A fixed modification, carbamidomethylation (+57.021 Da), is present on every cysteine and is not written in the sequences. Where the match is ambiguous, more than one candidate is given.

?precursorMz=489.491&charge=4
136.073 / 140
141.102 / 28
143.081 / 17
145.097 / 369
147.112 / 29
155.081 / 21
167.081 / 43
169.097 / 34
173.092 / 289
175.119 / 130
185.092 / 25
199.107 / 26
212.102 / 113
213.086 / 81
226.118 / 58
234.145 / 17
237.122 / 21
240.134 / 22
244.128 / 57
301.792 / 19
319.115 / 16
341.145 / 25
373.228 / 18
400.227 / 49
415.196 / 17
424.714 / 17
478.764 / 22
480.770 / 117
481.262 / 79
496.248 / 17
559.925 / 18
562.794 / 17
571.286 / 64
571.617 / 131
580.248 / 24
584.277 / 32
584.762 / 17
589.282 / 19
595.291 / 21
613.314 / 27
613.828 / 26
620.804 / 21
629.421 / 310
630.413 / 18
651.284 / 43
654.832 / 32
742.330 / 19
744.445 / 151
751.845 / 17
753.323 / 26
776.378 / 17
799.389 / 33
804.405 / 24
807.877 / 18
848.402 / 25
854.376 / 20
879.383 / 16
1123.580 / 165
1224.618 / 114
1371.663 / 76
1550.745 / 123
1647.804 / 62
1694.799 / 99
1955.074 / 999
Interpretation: TAAPNEM[+15.9949]TYTDDKGIRR (prob. 0.90)
PTMs: oxidation on M7; Elemental formula: C80H131N25O30S; Residues whose order the peaks leave open: T1-A2, N5-E6, T10-D11, K13-R16
Fragment matches: 175.119: y(1) | 629.421: y(5) | 744.445: y(6) | 480.770: y(8)++ | 1123.580: y(9) | 1224.618: y(10) | 1371.663: y(11) | 807.877: y(13)++ | 173.092: b(2) | 244.128: b(3) | 1550.745: y(13)-CH4SO | 1647.804: y(14)-CH4SO | 1694.799: y(14)-NH3 | 155.081: b(2)-H2O | 226.118: b(3)-H2O | 145.097: a(2) | 141.102: int AP-CO | 143.081: int AA | 169.097: int AP | 212.102: int PN | 240.134: int AAP | 341.145: int PNE | 136.073: immonium Y

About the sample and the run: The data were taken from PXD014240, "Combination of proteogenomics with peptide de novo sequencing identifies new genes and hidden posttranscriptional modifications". This one is from Sordaria macrospora. Proteolytic enzyme: trypsin.